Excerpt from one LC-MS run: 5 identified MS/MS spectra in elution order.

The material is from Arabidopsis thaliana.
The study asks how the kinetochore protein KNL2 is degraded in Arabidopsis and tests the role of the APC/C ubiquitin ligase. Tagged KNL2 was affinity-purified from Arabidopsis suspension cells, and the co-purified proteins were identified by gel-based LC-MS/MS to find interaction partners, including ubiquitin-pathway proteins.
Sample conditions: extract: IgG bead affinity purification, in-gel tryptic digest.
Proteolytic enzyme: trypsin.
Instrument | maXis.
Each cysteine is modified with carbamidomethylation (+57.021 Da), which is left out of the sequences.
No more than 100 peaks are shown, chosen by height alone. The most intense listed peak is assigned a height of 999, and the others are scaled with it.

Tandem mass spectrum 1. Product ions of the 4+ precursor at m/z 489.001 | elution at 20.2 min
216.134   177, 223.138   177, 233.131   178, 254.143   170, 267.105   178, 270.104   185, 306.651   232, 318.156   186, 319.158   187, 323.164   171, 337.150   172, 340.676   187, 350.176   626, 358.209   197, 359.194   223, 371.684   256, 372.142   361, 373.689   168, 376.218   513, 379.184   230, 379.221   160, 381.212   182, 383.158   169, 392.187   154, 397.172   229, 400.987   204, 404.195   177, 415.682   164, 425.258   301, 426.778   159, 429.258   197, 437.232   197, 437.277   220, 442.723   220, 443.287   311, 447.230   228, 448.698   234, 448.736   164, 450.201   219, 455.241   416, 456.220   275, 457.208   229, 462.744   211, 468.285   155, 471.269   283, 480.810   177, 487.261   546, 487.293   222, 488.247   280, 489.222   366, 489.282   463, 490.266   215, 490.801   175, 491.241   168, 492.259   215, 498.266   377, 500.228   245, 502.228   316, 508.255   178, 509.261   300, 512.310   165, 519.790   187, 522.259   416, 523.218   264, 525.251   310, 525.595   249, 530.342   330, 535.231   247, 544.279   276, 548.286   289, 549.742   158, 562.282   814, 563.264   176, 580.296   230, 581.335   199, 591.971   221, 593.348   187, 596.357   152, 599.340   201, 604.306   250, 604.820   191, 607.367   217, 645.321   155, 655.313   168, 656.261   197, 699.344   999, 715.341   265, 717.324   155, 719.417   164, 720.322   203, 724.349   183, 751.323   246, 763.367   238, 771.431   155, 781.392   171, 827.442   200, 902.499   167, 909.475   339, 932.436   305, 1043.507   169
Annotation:
* 350.176 = y7++
* 358.209 = y4-H2O
* 359.194 = y4-NH3
* 376.218 = y4
* 379.184 = b6++
* 455.241 = y9++
* 457.208 = b8-H2O++
* 502.228 = b4-NH3
* 544.279 = y6-H2O
* 562.282 = y6
* 699.344 = y7
* 909.475 = y9
Putative peptide: KFNEHTSSLPIHGEASAK
Conf.: 90%
Molecular formula: C85H133N25O28; Monoisotopic mass: 1951.9752 Da

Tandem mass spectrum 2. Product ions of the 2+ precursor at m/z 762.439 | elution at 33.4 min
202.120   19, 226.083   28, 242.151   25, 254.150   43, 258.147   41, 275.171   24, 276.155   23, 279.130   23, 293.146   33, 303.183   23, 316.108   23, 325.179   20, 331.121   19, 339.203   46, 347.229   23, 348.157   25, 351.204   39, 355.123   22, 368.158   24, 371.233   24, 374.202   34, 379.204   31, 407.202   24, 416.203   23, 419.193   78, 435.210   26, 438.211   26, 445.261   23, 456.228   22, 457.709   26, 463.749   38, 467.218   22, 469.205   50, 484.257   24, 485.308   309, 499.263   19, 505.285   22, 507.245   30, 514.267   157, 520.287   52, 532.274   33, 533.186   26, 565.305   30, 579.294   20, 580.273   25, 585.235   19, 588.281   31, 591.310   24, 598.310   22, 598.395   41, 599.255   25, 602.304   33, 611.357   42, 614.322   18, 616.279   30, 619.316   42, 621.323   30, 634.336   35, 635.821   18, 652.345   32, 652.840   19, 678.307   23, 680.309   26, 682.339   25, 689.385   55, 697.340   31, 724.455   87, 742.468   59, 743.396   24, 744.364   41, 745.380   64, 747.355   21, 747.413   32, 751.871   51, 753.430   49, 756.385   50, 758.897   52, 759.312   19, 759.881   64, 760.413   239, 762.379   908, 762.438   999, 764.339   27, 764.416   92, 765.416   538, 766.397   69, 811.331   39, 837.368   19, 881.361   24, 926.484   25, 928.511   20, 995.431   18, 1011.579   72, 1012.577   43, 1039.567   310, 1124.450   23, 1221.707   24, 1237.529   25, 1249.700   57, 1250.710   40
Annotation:
* 258.147 = y2-NH3
* 275.171 = y2
* 339.203 = PIQ internal
* 371.233 = y3-NH3
* 407.202 = b7++
* 463.749 = b8++
* 485.308 = y4
* 520.287 = b9++
* 598.395 = y5
* 619.316 = b5
* 689.385 = b12++
* 753.430 = precursor-H2O++
* 756.385 = b6
* 762.438 = precursor++
* 926.484 = b8
* 1011.579 = a9
* 1012.577 = a9 iso1
* 1039.567 = b9
* 1221.707 = a11
* 1249.700 = b11
* 1250.710 = b11 iso1
Putative peptide: RVSFEHGLLPIQK
Conf.: 95%
Molecular formula: C70H114N20O18; Monoisotopic mass: 1522.8620 Da

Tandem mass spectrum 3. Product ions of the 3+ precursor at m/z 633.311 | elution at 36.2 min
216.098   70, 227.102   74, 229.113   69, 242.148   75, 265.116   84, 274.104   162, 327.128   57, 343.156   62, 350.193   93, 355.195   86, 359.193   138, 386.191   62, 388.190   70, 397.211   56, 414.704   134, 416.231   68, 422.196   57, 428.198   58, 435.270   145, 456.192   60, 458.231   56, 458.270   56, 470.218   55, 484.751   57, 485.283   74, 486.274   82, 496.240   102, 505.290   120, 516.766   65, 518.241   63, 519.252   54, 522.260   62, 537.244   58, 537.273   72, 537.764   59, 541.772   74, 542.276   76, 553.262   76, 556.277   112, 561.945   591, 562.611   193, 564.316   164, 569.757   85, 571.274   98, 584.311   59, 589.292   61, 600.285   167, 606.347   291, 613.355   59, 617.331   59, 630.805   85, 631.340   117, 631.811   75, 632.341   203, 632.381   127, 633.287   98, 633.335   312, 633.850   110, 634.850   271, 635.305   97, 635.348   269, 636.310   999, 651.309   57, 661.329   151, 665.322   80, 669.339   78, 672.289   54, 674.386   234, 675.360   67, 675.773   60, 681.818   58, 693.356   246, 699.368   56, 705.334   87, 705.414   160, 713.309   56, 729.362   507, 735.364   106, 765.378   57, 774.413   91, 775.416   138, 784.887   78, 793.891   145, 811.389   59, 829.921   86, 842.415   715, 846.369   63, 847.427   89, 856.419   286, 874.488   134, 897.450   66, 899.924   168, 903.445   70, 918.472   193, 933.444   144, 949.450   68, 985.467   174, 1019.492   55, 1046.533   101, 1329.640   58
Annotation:
* 355.195 = PEK internal
* 359.193 = EKT internal
* 435.270 = y3
* 561.945 = y13+++
* 564.316 = y4
* 571.274 = PEKTD internal
* 600.285 = y14+++
* 665.322 = y10++
* 693.356 = y5
* 699.368 = PEKTDK internal
* 729.362 = y11++
* 784.887 = y12-H2O++
* 793.891 = y12++
* 842.415 = y13++
* 856.419 = y6
* 899.924 = y14++
* 985.467 = y7
* 1329.640 = y10
Putative peptide: VDPEKTDKEYEEFLR
Conf.: 99%
Molecular formula: C84H128N20O30; Monoisotopic mass: 1896.9105 Da

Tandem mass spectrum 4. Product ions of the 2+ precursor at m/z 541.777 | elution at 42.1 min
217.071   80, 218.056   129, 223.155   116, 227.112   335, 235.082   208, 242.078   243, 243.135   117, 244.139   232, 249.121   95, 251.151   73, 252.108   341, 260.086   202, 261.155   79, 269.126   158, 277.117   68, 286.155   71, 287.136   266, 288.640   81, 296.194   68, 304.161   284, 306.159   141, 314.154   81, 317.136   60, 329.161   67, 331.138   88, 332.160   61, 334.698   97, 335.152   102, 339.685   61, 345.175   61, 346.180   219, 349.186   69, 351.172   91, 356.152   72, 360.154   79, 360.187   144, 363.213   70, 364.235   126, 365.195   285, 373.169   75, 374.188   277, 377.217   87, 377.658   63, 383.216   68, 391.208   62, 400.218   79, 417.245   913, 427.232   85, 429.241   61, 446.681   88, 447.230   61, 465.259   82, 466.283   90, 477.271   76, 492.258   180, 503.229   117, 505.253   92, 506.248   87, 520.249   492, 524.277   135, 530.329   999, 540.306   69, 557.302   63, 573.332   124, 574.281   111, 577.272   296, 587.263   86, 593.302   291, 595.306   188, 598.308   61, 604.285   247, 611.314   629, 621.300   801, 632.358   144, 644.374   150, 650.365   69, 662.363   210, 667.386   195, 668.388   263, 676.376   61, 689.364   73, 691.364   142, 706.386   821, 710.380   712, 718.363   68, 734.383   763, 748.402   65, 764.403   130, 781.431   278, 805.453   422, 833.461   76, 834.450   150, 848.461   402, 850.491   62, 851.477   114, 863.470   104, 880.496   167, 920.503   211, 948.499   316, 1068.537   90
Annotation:
* 242.078 = b3-H2O
* 260.086 = b3
* 306.159 = y5++
* 345.175 = a4
* 360.187 = y3-NH3
* 373.169 = b4
* 377.217 = y3
* 524.277 = y4
* 593.302 = y5-H2O
* 611.314 = y5
* 710.380 = y6
* 805.453 = y7-H2O
* 863.470 = y8-NH3
* 880.496 = y8
Putative peptide: DSGLVSFTTR
Conf.: 99%
Molecular formula: C46H75N13O17; Monoisotopic mass: 1081.5404 Da

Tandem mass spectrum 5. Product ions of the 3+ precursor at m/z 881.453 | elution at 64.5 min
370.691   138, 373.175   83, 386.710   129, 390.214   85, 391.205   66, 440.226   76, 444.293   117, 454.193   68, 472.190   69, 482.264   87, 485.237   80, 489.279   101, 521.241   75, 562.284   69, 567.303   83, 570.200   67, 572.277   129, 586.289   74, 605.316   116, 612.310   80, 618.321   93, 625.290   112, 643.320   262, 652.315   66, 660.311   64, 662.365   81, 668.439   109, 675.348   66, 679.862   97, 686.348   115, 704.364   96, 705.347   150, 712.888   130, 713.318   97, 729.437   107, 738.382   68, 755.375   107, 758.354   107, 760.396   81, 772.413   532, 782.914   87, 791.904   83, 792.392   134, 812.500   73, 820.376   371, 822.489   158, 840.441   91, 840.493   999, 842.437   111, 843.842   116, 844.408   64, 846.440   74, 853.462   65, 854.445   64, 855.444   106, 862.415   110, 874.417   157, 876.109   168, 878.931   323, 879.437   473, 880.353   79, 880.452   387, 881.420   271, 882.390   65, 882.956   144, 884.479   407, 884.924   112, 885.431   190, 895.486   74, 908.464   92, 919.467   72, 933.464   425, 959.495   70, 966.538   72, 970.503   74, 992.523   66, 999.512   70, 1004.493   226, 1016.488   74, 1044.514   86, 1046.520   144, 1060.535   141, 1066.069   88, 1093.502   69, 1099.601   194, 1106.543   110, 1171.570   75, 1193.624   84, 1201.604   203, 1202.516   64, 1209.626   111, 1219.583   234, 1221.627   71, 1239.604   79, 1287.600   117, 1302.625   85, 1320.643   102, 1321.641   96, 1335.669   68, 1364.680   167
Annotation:
* 370.691 = b7++
* 390.214 = y3
* 489.279 = y4
* 572.277 = b5
* 605.316 = b11++
* 618.321 = y5
* 643.320 = b6
* 652.315 = y12-NH3++
* 705.347 = y6
* 760.396 = b14-H2O++
* 820.376 = y7
* 846.440 = b16-H2O++
* 853.462 = b8
* 855.444 = b16++
* 933.464 = y8
* 966.538 = b9
* 1004.493 = y9
* 1193.624 = y22-H2O++
* 1201.604 = y11-H2O
* 1209.626 = b11
* 1219.583 = y11
* 1302.625 = y12-H2O
* 1320.643 = y12
* 1321.641 = y12 iso1
Putative peptide: THGYLAPIIDQLTNTALDSEVTNR
Conf.: 99%
Molecular formula: C114H184N32O40; Monoisotopic mass: 2641.3348 Da
Further peaks fit a co-eluting peptide: VNALYNDGWWVGVIR [z=2] - y4 444.293, b6 675.348, y6 729.437, y11 1364.680